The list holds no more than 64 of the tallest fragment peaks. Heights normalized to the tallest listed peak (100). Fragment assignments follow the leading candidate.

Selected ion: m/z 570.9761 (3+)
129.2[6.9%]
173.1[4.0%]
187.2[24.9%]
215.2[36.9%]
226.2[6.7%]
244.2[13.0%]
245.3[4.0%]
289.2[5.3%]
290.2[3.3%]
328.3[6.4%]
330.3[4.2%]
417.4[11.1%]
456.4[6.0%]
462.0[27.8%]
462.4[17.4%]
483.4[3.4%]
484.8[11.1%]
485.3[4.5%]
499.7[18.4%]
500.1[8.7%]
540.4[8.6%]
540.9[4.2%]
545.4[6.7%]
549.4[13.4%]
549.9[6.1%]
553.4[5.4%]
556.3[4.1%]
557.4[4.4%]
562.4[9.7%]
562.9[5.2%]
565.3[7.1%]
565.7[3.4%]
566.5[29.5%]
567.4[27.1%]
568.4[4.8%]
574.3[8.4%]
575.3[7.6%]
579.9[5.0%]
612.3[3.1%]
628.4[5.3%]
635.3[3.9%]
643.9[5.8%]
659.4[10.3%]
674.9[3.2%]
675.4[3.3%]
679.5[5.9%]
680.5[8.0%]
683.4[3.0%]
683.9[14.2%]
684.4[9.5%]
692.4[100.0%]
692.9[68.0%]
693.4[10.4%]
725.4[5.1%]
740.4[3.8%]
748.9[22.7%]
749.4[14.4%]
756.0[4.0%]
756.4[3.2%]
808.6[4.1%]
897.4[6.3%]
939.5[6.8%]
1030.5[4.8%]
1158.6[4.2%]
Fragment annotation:
y4 417.4
y5 545.4
y6 659.4
y6²⁺ 330.3
y9 1030.5
y10 1158.6
y10²⁺ 579.9
y11²⁺ 643.9
y12²⁺ 692.4
y13²⁺ 748.9
y13³⁺ 499.7
b2 215.2
b3 328.3
b5 553.4
b8 939.5
y1-H2O 129.2
a2 187.2
Rank 1: DVLPQKEEINQGGRK
Assignment confidence: 0.99
PTMs: none; Error: +0.2 ppm; Share of listed intensity explained: 39%; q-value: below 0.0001; Precursor neutral mass: 1709.906 Da; Stretches of unproven order: D1-V2, G12-K15

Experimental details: The sample was taken from Homo sapiens. The sample was digested using trypsin. MS/MS on Orbitrap Fusion Lumos, fragmentation by HCD. MS2 resolution: low (0.5 m/z tolerance).